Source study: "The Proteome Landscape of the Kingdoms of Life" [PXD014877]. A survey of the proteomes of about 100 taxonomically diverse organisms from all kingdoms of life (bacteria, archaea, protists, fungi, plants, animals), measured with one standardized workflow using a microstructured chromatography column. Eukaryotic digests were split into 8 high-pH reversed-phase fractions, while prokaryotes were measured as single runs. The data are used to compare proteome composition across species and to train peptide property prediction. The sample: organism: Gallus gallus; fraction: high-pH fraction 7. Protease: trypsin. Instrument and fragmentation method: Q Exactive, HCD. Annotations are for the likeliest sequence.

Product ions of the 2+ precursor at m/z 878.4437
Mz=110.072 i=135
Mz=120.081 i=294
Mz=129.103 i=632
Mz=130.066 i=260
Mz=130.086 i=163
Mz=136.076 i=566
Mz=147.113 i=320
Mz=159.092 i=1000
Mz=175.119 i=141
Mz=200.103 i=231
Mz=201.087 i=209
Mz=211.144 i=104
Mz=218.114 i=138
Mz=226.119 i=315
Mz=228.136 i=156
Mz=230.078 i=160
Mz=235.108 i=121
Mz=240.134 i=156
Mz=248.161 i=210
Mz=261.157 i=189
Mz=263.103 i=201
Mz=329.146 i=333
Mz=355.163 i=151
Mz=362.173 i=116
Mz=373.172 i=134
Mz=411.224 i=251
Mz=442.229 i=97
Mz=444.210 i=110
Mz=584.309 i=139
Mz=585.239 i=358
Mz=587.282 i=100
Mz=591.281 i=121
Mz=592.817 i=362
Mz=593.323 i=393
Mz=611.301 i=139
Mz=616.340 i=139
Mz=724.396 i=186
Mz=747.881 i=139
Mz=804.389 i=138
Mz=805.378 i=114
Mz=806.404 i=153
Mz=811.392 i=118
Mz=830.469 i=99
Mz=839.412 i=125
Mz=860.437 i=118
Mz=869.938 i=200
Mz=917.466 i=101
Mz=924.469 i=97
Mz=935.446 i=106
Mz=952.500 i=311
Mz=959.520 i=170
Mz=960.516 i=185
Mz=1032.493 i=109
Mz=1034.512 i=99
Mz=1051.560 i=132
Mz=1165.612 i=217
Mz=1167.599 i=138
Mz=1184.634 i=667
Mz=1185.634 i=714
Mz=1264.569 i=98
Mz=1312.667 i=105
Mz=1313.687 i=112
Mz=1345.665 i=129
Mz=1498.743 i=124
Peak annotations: 147.113 [y1], 248.161 [y2], 411.224 [y3], 611.301 [y5], 724.396 [y6], 839.412 [y7], 952.500 [y8], 1051.560 [y9], 1165.612 [y10], 1312.667 [y11], 1498.743 [y13], 373.172 [b3], 444.210 [b4], 591.281 [b5], 804.389 [b7], 917.466 [b8], 1032.493 [b9], 1345.665 [b12], 129.103 [y1-H2O], 130.086 [y1-NH3], 240.134 [b2-H2O], 355.163 [b3-H2O], 869.938 [parent-NH3(2+)], 442.229 [int. NVLD], 120.081 [F immonium], 136.076 [Y immonium]
Candidates:
* KEDAFNVLDLAEYTK | very strong
Elemental formula: C79H122N18O27 | Precursor mass error: +0.1 ppm | Intensity explained: 38% | Cleavages seen: 12 of 14 | Neutral mass: 1754.873 Da